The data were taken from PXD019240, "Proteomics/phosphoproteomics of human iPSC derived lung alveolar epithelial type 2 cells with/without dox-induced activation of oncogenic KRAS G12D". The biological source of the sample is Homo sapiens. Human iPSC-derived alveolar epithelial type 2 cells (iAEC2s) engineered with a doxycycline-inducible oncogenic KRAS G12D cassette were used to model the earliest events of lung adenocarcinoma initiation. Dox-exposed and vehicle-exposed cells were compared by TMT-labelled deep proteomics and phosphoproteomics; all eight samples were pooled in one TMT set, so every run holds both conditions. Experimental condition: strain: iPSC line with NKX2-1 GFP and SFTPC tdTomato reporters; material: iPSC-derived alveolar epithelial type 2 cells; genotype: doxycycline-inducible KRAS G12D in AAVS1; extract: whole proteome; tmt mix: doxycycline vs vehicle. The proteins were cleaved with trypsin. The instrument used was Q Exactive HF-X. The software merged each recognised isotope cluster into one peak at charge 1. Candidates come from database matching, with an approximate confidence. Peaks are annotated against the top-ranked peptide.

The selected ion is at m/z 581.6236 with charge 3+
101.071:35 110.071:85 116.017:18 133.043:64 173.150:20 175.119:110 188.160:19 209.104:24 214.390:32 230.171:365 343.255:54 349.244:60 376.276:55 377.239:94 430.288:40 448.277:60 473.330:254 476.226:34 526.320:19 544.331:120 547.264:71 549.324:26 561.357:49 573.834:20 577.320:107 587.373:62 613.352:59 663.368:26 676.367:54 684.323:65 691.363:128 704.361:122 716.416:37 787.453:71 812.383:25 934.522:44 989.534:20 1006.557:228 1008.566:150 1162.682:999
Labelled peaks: 230.171 [intact tag], 704.361 [b4], 544.331 [b3], 175.119 [y1], 110.071 [imm(H)], 547.264 [y4], 684.323 [y5], 133.043 [imm(C(cam))], 676.367 [a4], 343.255 [b1], 430.288 [b2], 101.071 [imm(Q)], 476.226 [y3], 812.383 [y6], 526.320 [b3-H2O]
Possible identities:
#1 (tmt)-ISNC(cam)VQQHAWDR (99%)
PTMs: a TMT 6/10/11-plex tag on the N-terminus and carbamidomethylation on C4; Theoretical neutral mass: 1741.8521 Da; Precursor error: -1.8 ppm; Share of listed intensity explained: 32%; Cleavages seen: 9 of 11; Source protein: Dedicator of cytokinesis protein 5 (DOCK5, Q9H7D0); Position in protein: 1529-1540; Taxon: Homo sapiens; Measured neutral mass: 1741.849 Da